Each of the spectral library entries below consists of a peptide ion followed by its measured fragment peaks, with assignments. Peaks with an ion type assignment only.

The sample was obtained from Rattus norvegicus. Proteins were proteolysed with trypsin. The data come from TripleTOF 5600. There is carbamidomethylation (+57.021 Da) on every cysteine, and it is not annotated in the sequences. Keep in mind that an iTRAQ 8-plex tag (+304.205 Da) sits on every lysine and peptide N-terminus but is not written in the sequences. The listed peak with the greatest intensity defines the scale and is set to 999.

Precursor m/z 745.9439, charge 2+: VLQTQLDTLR
112.087:135 <imm. R-NH3>
175.119:451 <y1>
271.172:233 <y2-NH3>
288.208:160 <y2>
305.209:427 <tag ion>
376.289:325 <a1>
389.252:900 <y3>
404.278:999 <b1>
486.263:126 <y4-H2O>
487.250:139 <y4-NH3>
517.365:353 <b2>
617.352:177 <y5>
874.522:159 <b5>
957.493:172 <y8-NH3>
974.509:323 <y8>
1087.603:749 <y9>
1102.660:128 <b7>
Probability correct: 99%

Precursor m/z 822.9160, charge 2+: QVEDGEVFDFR
175.118:147 <y1>
187.071:30 <internal-GE>
284.087:32 <internal-EDG-H2O>
302.098:54 <internal-EDG>
305.157:168 <y2-NH3>
305.209:45 <tag ion>
322.186:999 <y2>
362.170:58 <internal-VFD>
405.279:47 <a1>
420.193:37 <y3-NH3>
433.266:397 <b1>
504.340:30 <a2>
584.284:30 <y4>
661.372:32 <b3>
683.363:35 <y5>
776.422:52 <b4>
869.408:176 <y7>
962.464:50 <b6>
984.432:32 <y8>
1095.465:29 <y9-H2O>
1212.559:37 <y10>
1323.650:46 <b9>
Probability correct: 99%

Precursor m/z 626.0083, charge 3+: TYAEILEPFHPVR
102.056:75 <imm. E>
110.071:297 <imm. H>
136.075:57 <imm. Y>
175.120:150 <y1>
274.187:63 <y2>
354.210:144 <y3-NH3>
371.237:269 <y3>
382.182:151 <internal-PFH>
406.268:86 <b1>
508.296:58 <y4>
541.319:61 <a2>
551.301:100 <b2-H2O>
569.315:250 <b2>
622.340:59 <b3-H2O>
640.345:349 <b3>
655.355:83 <y5>
735.391:77 <y6-NH3>
751.388:72 <b4-H2O>
752.411:999 <y6>
769.392:721 <b4>
881.455:226 <y7>
882.485:115 <b5>
994.524:122 <y8>
Probability correct: 99%

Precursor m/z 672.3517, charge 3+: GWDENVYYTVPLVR
136.076:819 <imm. Y>
175.122:229 <y1>
211.144:368 <internal-PL>
257.161:207 <y2-NH3>
305.210:325 <tag ion>
327.135:229 <internal-YY>
362.237:683 <b1>
484.326:999 <y4>
520.312:233 <a2>
548.311:139 <b2>
583.397:460 <y5>
663.330:467 <b3>
684.450:411 <y6>
792.379:545 <b4>
847.497:726 <y7>
992.555:185 <y8-H2O>
1005.480:460 <b6>
1010.567:788 <y8>
1109.645:93 <y9>
1168.544:182 <b7>
Probability correct: 99%